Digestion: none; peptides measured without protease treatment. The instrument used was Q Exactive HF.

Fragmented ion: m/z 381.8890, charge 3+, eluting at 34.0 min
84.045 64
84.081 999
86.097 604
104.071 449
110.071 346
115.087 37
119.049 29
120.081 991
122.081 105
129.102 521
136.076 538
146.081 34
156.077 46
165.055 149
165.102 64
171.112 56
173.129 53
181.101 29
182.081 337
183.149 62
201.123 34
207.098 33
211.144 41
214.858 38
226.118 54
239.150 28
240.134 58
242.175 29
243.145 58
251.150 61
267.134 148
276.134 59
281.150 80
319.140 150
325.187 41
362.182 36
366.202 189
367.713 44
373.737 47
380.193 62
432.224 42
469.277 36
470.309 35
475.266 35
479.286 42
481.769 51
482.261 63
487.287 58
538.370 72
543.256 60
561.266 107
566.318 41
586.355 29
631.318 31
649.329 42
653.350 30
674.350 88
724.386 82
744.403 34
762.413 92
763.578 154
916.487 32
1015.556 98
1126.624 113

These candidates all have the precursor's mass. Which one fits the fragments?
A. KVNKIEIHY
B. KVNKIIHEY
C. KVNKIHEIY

The answer is KVNKIEIHY, option A.

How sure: 0.99
Ions assigned: {"y1": 182.081, "y2": 319.140, "y3": 432.224, "y4": 561.266, "y5": 674.350, "y7": 916.487, "y8": 1015.556, "b4": 470.309, "y4-H2O": 543.256, "b2-NH3": 211.144, "b3-NH3": 325.187, "EIH-H2O internal": 362.182, "EIH internal": 380.193, "imm E-H2O": 84.045, "imm K-NH3": 84.081, "imm L/I": 86.097, "imm H": 110.071, "imm Y": 136.076}